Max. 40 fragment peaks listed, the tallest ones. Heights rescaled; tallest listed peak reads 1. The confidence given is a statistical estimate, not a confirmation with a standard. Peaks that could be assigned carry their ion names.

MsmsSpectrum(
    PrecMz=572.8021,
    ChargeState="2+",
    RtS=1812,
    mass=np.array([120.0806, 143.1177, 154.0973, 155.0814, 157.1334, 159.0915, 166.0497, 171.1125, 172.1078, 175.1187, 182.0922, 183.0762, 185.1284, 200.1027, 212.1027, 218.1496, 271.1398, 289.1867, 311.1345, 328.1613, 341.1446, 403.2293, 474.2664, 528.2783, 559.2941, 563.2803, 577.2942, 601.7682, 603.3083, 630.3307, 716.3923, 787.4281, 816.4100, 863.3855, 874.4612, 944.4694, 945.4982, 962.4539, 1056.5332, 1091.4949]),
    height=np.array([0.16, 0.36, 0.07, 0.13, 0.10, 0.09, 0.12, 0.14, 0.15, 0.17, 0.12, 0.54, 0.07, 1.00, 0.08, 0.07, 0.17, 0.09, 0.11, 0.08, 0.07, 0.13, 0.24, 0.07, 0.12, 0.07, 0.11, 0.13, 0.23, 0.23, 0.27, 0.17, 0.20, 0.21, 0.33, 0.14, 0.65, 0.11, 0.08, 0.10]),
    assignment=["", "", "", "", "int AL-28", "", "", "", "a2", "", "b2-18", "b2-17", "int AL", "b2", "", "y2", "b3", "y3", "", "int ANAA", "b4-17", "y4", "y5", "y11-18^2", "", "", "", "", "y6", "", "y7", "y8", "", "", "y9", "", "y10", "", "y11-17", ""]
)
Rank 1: AQASALEANAAK (confidence 99%)
PTMs: none
Formula: C47H81N15O18
Theoretical neutral mass: 1143.5884 Da
Error: +1.1 ppm
Backbone bonds with an ion: 9 of 11
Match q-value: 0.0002
Protein: Malate dehydrogenase (AXG93_2557s1030, A0A176WUC7)
Residues: 112-123
Apparently also in the isolation window: AVESIQEVGNDHQHR (3+), giving b2 171.1125, y1 175.1187, y4 577.2942, y7 863.3855, y8 962.4539, y9 1091.4949

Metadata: Species of origin: Marchantia polymorpha. Protein digestion was performed with trypsin. MS/MS on Orbitrap Exploris 480, fragmentation by HCD.